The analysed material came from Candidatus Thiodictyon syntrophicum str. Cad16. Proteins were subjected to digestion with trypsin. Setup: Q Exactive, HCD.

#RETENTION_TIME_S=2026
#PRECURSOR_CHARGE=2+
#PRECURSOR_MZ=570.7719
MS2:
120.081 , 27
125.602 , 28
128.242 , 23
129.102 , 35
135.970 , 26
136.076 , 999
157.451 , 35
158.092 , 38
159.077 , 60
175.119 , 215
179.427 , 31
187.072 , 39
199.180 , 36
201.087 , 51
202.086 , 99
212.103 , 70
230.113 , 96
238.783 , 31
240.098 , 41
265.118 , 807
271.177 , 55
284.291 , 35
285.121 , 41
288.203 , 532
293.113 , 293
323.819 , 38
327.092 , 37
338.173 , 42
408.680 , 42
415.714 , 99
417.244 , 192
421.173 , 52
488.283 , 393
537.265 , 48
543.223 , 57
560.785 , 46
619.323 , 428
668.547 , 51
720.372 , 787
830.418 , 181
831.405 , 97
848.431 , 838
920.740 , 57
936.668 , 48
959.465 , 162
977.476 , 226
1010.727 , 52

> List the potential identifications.
* YEQTMAELR	0.99

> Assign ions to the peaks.
* 175.119 = y1
* 288.203 = y2
* 417.244 = y3
* 488.283 = y4
* 619.323 = y5
* 720.372 = y6
* 848.431 = y7
* 977.476 = y8
* 293.113 = b2
* 421.173 = b3
* 158.092 = y1-NH3
* 271.177 = y2-NH3
* 830.418 = y7-H2O
* 831.405 = y7-NH3
* 415.714 = y7-H2O²⁺
* 959.465 = y8-H2O
* 265.118 = a2
* 201.087 = int(AE)
* 212.103 = int(QT-H2O)
* 230.113 = int(QT)
* 136.076 = immonium Y

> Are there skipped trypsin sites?
The peptide contains none.